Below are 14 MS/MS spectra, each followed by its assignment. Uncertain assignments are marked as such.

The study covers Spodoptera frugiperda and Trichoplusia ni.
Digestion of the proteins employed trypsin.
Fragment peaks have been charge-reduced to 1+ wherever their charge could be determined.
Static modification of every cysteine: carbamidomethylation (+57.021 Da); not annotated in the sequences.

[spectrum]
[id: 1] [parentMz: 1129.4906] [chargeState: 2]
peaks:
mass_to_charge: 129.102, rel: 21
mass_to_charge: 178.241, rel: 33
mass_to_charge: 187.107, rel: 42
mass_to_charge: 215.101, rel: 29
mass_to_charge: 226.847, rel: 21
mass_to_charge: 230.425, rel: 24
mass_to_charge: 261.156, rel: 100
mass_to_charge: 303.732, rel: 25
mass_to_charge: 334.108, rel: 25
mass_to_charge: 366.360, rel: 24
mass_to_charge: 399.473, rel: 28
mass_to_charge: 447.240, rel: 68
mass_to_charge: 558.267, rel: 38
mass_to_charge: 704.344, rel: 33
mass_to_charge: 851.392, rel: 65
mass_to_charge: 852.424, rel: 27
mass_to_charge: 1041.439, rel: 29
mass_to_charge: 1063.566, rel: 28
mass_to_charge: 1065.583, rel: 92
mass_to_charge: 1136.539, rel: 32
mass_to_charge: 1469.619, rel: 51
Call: DVLGM(ox)EQGEM(ox)ADVFEQWNK - highly likely, 90%
Formula: C96H144N24O35S2 | Monoisotopic mass: 2256.9667 Da | Mass error: -0.0 ppm | Observed mass: 2256.967 Da
Fragment ions: y2 (261.156), y3 (447.240), y6 (851.392), y12 (1469.619), a2 (187.107), y4-NH3 (558.267), y5 (704.344), y9 (1136.539), b2 (215.101), int. GM(ox)E (334.108), y1-H2O (129.102)

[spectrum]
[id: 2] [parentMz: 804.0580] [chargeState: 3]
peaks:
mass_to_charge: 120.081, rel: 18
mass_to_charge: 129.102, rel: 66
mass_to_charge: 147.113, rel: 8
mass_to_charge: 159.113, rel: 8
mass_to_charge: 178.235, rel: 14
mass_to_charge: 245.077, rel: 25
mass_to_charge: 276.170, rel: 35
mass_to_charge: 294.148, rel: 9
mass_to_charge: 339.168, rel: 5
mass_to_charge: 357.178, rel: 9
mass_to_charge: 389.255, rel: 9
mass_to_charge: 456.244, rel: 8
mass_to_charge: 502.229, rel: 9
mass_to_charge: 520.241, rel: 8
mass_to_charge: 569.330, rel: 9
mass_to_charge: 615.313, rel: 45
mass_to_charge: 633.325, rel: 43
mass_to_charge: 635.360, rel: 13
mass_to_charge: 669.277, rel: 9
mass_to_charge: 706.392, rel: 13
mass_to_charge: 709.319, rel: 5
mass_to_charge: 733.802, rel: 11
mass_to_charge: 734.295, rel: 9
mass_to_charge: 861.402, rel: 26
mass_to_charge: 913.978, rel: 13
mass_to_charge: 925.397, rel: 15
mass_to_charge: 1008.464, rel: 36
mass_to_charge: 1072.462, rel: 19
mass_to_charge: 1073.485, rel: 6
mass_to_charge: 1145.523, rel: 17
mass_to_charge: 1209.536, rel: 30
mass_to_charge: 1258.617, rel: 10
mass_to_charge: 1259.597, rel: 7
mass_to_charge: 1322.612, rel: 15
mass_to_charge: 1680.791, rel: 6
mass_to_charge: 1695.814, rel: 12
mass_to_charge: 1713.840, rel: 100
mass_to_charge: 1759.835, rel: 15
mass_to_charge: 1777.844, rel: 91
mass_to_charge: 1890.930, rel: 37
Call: EDFKLPTGTVLHFSEGTEQM(ox)K - almost certain, 99%
Formula: C106H164N26O36S | Monoisotopic mass: 2409.1522 Da | Mass error: -0.0 ppm | Observed mass: 2409.152 Da
Fragment ions: y16-CH4SO (1713.840), y16 (1777.844), y1-H2O (129.102), b5-H2O (615.313), b5 (633.325), y17 (1890.930), y9-CH4SO (1008.464), int. FK (276.170), b2 (245.077), y9 (1072.462), Imm-F (120.081), y10-CH4SO (1145.523), y8 (925.397), y16-H2O (1759.835), y11 (1322.612), int. FKL (389.255), b6-NH3^2+ (357.178), int. PTGTVL (569.330), b4-H2O (502.229), y2 (294.148), y1 (147.113), int. PTGTV (456.244), b4 (520.241), y15 (1680.791), y6 (709.319)

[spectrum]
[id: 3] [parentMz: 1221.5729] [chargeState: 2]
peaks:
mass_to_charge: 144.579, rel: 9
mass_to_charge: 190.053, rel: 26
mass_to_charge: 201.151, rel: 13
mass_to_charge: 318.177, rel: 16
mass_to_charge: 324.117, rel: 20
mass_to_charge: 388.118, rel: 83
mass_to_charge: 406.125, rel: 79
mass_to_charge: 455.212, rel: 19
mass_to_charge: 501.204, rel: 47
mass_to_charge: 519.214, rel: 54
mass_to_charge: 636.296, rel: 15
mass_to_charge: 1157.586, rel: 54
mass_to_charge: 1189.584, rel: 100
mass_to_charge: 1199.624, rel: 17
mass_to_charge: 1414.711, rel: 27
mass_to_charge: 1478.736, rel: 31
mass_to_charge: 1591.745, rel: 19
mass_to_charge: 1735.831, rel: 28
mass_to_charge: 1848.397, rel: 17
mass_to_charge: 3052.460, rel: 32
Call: (ac)-M(ox)DTLSTGSLSGAQKEELM(ox)DQVK - highly likely, 90%
Formula: C99H168N26O41S2 | Monoisotopic mass: 2441.1302 Da | Mass error: +0.4 ppm | Observed mass: 2441.131 Da
Fragment ions: b3-H2O (388.118), b3 (406.125), b4 (519.214), b4-H2O (501.204), y13 (1478.736), y16 (1735.831), y13-CH4SO (1414.711), b1 (190.053), b4-CH4SO (455.212), y10-CH4SO (1199.624), y5 (636.296)

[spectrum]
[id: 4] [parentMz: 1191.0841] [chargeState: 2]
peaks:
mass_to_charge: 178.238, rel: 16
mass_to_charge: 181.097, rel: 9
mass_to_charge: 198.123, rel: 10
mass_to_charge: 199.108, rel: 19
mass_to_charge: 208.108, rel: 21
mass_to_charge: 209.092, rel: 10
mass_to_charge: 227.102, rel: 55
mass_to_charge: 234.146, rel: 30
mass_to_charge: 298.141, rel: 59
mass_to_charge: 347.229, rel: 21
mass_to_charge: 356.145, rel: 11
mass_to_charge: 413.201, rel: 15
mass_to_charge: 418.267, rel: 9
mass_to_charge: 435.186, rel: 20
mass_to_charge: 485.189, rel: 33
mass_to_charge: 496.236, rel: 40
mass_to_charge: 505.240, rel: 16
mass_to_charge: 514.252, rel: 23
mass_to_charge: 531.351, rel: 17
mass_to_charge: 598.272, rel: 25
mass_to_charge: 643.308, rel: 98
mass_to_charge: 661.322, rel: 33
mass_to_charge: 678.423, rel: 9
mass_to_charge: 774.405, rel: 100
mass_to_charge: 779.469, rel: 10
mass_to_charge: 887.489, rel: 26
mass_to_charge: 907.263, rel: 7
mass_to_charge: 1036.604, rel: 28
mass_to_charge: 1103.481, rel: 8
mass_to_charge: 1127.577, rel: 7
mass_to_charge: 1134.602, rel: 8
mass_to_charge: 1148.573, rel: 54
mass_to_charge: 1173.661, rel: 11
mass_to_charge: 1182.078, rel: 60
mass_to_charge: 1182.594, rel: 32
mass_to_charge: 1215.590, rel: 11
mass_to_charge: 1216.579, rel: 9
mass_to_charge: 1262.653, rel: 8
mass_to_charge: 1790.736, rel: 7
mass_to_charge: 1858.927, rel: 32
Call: QPPEAPEEELISEDEDLLLSK - about even, 60%
Observed mass: 2380.154 Da
Fragment ions: precursor-H2O^2+ (1182.078), int. PEA (298.141), y10 (1148.573), int. PEEE (485.189), y16 (1858.927), y2 (234.146), int. PEEEL (598.272), y3 (347.229), b2-H2O (208.108), b4-NH3 (435.186), b5-H2O (505.240), b11-H2O (1215.590), int. PEE (356.145), b2-NH3 (209.092), a2 (198.123), b11-NH3 (1216.579), b10-NH3 (1103.481), b16-H2O (1790.736)

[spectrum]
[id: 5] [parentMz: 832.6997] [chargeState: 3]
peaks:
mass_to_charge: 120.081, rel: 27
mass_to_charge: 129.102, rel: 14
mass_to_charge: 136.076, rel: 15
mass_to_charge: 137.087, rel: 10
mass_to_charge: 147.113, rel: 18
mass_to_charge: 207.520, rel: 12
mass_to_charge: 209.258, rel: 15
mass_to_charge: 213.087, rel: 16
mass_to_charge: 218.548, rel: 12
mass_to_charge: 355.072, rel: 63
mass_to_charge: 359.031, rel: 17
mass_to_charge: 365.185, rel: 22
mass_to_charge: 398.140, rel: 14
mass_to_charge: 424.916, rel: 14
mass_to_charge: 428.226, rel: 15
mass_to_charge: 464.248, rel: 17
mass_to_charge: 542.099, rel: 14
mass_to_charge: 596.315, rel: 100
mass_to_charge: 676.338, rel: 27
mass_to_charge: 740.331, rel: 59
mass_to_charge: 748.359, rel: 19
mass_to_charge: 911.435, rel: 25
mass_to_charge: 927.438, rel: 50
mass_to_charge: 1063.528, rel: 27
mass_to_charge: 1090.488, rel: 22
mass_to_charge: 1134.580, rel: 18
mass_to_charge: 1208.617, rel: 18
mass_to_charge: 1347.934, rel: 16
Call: GRDVPAPSM(ox)YFEEGGFPDYAM(ox)K - highly likely, 90%
Formula: C111H158N26O36S2 | Monoisotopic mass: 2495.0773 Da | Mass error: -0.0 ppm | Observed mass: 2495.077 Da
Fragment ions: b6 (596.315), y6 (740.331), b9 (927.438), b7-NH3 (676.338), Imm-F (120.081), b10 (1090.488), y3 (365.185), y1 (147.113), y4-CH4SO (464.248), int. PD (213.087), Imm-Y (136.076), b4 (428.226), int. SM(ox)Y (398.140), y1-H2O (129.102)

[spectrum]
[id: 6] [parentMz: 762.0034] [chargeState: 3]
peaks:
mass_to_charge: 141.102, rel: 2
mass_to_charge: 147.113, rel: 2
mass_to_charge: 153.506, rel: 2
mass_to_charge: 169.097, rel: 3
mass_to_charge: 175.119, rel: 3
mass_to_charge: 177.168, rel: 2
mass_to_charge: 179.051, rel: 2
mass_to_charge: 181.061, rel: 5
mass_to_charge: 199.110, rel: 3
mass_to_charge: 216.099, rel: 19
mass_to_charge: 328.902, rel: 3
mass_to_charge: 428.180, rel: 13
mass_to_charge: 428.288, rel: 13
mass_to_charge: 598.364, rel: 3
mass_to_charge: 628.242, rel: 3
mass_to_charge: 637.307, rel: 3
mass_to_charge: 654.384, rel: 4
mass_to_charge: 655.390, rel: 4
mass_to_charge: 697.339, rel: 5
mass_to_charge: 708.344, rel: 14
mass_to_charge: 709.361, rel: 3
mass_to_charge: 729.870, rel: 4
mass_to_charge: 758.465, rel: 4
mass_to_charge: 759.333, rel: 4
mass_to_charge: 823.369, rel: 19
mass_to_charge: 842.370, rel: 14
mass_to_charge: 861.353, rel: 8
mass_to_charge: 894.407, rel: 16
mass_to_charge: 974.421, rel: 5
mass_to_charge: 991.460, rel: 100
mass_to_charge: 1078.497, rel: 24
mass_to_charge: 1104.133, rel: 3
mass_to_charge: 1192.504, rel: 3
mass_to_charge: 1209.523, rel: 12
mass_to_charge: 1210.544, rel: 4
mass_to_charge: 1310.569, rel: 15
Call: SQPTNDSMLTMSPADANYQGR - almost certain, 99%
Formula: C92H146N28O36S2 | Monoisotopic mass: 2282.9896 Da | Mass error: -0.5 ppm | Observed mass: 2282.988 Da
Fragment ions: y9 (991.460), y10 (1078.497), b2 (216.099), y7 (823.369), y8 (894.407), y12 (1310.569), y6 (708.344), int. PTND (428.180), y11 (1209.523), b8 (861.353), b9 (974.421), int. PA (169.097), y11-NH3 (1192.504), y5 (637.307), int. PT (199.110), y1 (175.119), int. PA-CO (141.102)

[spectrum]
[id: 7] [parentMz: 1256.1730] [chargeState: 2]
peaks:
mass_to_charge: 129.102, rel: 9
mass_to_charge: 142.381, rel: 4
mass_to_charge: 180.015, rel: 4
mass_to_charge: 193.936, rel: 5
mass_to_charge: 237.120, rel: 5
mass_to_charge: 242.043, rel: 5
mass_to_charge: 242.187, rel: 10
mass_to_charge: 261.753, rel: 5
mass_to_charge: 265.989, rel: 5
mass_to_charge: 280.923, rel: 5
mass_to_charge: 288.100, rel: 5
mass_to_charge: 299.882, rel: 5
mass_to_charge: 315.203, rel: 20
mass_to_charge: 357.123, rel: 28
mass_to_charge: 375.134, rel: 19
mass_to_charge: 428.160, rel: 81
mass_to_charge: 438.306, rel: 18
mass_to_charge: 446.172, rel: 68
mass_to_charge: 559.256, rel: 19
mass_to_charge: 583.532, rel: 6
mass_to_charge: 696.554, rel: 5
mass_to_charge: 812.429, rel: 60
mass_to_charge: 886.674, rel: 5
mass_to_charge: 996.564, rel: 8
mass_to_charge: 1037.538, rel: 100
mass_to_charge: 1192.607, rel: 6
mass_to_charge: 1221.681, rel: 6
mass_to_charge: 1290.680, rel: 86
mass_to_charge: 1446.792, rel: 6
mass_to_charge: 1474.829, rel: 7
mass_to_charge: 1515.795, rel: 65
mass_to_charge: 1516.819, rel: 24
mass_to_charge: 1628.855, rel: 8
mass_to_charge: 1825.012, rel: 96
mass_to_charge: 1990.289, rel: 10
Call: (ac)-MNSALKPVLPQPGVPQPGGQASPAK - highly likely, 90%
Formula: C111H183N31O33S | Monoisotopic mass: 2510.3315 Da | Mass error: -0.0 ppm | Observed mass: 2510.331 Da
Fragment ions: y11 (1037.538), y19 (1825.012), y14 (1290.680), b4-H2O (428.160), b4 (446.172), y16 (1515.795), y9 (812.429), b3-H2O (357.123), y3 (315.203), b5 (559.256), b3 (375.134), int. LKPV (438.306), int. LK (242.187), y1-H2O (129.102), b9 (996.564), b14 (1474.829), b11 (1221.681), b2 (288.100)

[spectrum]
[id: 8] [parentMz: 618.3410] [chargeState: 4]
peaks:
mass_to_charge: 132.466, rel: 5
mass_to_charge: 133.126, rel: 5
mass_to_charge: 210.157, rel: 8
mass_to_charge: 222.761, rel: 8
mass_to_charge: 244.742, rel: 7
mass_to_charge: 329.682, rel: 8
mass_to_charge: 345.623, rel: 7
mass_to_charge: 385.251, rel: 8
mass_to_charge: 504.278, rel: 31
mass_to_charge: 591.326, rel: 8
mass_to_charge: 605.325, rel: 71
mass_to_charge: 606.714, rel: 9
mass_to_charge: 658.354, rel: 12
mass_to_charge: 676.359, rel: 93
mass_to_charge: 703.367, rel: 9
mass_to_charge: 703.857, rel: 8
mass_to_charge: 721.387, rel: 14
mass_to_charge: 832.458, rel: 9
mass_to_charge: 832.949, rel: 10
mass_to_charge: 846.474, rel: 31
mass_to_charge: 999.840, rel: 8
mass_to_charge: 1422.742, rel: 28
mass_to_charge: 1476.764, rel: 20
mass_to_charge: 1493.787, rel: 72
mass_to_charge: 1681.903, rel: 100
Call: QEHVLQPLHVTASALGLATETVR - highly likely, 90%
Formula: C108H180N32O34 | Monoisotopic mass: 2469.3340 Da | Mass error: +0.4 ppm | Observed mass: 2469.335 Da
Fragment ions: b16 (1681.903), y6 (676.359), b14-H2O (1493.787), y5 (605.325), y4 (504.278), y8 (846.474), b13-H2O (1422.742), y6-H2O (658.354), b16-NH3^2+ (832.949), b16-H2O^2+ (832.458), b10^2+ (591.326), y6-H2O^2+ (329.682)

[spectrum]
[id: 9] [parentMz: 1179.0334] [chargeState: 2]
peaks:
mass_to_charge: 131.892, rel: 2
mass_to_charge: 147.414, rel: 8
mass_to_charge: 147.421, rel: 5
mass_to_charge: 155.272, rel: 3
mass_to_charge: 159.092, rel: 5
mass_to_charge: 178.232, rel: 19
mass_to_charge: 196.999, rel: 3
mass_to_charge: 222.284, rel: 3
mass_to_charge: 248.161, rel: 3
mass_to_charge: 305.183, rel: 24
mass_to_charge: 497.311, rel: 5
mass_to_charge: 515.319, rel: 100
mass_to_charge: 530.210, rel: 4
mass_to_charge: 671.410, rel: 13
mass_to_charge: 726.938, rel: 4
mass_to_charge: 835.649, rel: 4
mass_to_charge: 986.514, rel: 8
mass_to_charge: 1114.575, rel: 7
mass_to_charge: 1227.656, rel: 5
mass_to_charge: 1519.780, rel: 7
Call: WTSDGSGM(ox)YEIQEADGVPIGTK - highly likely, 90%
Formula: C101H153N25O38S | Monoisotopic mass: 2356.0529 Da | Mass error: -0.3 ppm | Observed mass: 2356.052 Da
Fragment ions: y5 (515.319), y3 (305.183), y7 (671.410), y10 (986.514), y14 (1519.780), y11 (1114.575), y12 (1227.656), y5-H2O (497.311), Imm-W (159.092), y2 (248.161)

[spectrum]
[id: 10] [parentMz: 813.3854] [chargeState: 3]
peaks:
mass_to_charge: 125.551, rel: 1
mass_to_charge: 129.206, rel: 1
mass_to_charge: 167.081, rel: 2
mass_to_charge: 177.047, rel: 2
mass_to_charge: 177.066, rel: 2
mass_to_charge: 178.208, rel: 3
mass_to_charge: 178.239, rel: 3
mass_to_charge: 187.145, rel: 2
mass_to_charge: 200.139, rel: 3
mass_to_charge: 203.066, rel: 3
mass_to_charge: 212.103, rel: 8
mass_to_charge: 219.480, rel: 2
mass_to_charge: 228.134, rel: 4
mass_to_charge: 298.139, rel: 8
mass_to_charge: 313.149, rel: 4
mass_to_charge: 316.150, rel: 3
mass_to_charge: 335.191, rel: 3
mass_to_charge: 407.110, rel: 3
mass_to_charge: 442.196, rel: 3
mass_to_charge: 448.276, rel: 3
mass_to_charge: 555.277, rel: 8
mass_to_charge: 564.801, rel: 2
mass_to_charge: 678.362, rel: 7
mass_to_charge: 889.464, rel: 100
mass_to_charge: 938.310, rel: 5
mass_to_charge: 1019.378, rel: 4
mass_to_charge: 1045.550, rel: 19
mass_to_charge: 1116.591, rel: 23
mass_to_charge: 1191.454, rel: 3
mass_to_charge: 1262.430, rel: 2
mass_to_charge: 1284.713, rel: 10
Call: DSLECMDSVATLAGVPNTELTSK - highly likely, 90%
Formula: C100H168N26O40S2 | Monoisotopic mass: 2437.1353 Da | Mass error: -0.4 ppm | Observed mass: 2437.134 Da
Fragment ions: y8 (889.464), y11 (1116.591), y10 (1045.550), b3-H2O (298.139), int. PN (212.103), int. PNTEL (555.277), y6 (678.362), b9-H2O (1019.378), int. PNT (313.149), int. AGV (228.134), int. PNTE (442.196), b11-H2O (1191.454), b2 (203.066), y4 (448.276), b3 (316.150), y3 (335.191)

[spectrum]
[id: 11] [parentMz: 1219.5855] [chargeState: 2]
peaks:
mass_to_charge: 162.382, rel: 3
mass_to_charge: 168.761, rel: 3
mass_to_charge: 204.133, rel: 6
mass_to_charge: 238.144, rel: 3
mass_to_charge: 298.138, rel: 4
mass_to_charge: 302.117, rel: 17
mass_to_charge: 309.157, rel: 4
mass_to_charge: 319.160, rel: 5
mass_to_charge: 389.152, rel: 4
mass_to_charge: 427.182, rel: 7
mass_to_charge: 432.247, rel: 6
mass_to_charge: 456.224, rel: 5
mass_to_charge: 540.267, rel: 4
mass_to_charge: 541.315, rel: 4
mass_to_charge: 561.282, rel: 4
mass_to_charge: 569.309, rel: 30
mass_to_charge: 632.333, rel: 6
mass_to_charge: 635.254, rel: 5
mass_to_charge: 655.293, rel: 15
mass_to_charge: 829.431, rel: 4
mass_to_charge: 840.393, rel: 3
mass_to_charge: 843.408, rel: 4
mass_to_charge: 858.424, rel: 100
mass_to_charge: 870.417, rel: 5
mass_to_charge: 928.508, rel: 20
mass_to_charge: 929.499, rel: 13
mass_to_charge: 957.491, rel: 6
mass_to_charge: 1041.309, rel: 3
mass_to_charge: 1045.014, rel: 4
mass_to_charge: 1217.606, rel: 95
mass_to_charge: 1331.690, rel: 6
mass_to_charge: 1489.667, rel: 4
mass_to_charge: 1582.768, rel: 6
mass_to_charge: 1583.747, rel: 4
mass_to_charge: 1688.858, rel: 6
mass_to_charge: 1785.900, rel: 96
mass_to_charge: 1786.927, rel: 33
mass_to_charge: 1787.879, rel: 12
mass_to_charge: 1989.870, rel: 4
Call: YTSPGM(ox)PPNFLPYVPEAELDGK - highly likely, 90%
Formula: C112H164N24O35S | Monoisotopic mass: 2437.1512 Da | Mass error: +2.2 ppm | Observed mass: 2437.156 Da
Fragment ions: y8 (858.424), y16 (1785.900), y11 (1217.606), int. PPNFL (569.309), int. PGM(ox) (302.117), int. PEAELD (655.293), int. PEAE (427.182), y2 (204.133), y15 (1688.858), y4 (432.247), y9 (957.491), y6 (632.333), y3 (319.160), int. PPNF (456.224), b6-H2O (635.254), int. SPGM(ox) (389.152), y5 (561.282), b18-NH3 (1989.870), int. PEA (298.138), int. PPN (309.157), int. PEAEL (540.267), y8-H2O (840.393)

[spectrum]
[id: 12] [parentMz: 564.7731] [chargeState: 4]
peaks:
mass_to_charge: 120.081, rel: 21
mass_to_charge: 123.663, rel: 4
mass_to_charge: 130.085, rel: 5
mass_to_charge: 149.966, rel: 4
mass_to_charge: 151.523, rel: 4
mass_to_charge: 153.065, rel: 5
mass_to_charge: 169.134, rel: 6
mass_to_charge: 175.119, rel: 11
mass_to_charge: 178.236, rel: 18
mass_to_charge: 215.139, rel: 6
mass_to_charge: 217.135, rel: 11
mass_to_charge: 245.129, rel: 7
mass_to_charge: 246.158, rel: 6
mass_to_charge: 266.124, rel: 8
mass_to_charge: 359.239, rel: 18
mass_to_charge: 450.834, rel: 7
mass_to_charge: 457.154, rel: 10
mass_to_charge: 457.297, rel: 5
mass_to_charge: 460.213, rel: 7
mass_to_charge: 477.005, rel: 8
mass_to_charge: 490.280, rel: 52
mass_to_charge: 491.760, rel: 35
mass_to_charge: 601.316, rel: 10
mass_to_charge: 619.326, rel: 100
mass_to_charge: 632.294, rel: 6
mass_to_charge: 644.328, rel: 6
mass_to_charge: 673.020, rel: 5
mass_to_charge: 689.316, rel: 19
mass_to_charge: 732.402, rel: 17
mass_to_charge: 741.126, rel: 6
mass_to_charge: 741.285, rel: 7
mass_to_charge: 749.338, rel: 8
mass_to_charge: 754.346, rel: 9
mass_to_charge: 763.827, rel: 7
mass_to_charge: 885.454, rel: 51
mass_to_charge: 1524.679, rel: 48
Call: HQHTTSTKPEDDFLEMIAR - highly likely, 90%
Formula: C96H150N28O33S | Monoisotopic mass: 2255.0641 Da | Mass error: -0.3 ppm | Observed mass: 2255.063 Da
Fragment ions: y5 (619.326), y4 (490.280), b13 (1524.679), Imm-F (120.081), b12^2+ (689.316), y3 (359.239), y6 (732.402), y1 (175.119), y5-H2O (601.316), b2 (266.124), y2 (246.158)

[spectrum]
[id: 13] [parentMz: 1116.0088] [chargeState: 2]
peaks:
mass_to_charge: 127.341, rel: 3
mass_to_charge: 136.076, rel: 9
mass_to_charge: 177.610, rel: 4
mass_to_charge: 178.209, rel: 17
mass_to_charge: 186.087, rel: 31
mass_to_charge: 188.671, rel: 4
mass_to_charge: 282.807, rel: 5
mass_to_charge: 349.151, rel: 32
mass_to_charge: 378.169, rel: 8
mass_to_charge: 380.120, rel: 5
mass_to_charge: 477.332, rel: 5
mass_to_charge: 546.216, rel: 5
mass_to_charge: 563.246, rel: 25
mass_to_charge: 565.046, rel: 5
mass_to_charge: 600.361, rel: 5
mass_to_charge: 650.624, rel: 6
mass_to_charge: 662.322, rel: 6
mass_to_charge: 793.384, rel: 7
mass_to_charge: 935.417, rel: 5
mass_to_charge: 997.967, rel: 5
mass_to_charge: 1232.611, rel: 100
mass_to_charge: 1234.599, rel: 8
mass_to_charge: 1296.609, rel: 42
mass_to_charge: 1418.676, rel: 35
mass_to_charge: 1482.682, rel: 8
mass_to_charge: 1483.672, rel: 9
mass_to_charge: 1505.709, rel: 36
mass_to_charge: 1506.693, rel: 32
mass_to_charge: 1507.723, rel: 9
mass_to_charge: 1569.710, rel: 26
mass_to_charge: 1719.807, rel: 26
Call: ANYVDVSGEPQFMETM(ox)QLR - more likely than not, 75%; else ANYVDVSGEPQFM(ox)ETMQLR - less likely, 15%
These differ only in where the modification sits.
Observed mass: 2230.003 Da
Fragment ions under the best match: y10-CH4SO (1232.611), y10 (1296.609), y13-CH4SO (1505.709), y12-CH4SO (1418.676), b3 (349.151), b2 (186.087), y13 (1569.710), y15-CH4SO (1719.807), b5 (563.246), Imm-Y (136.076), y12 (1482.682), int. YVD (378.169), y6 (793.384), b6 (662.322), b9 (935.417), b5-NH3 (546.216)

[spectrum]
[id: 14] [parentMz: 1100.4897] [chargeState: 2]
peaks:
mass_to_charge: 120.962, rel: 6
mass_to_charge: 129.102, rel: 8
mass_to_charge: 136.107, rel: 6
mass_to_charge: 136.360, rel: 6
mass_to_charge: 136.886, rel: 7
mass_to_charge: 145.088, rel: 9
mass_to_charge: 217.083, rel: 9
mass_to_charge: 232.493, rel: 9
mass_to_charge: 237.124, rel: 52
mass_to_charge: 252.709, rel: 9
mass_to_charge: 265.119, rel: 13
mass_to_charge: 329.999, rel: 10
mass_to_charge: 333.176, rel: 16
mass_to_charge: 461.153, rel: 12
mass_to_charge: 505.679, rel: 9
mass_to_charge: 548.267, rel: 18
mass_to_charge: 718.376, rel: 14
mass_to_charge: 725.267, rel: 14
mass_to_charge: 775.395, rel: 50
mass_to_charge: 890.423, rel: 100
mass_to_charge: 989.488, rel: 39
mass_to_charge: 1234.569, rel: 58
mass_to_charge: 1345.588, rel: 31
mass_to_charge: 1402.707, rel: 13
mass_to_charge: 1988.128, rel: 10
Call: TYTDEDLQNMVDGGLSQADK - highly likely, 90%
Formula: C90H142N24O38S | Monoisotopic mass: 2198.9638 Da | Mass error: +0.5 ppm | Observed mass: 2198.965 Da
Fragment ions: y9 (890.423), y12 (1234.569), a2 (237.124), y8 (775.395), y10 (989.488), y5 (548.267), y3 (333.176), y7 (718.376), b6 (725.267), b2 (265.119), int. TDED (461.153), int. TD (217.083), y1-H2O (129.102)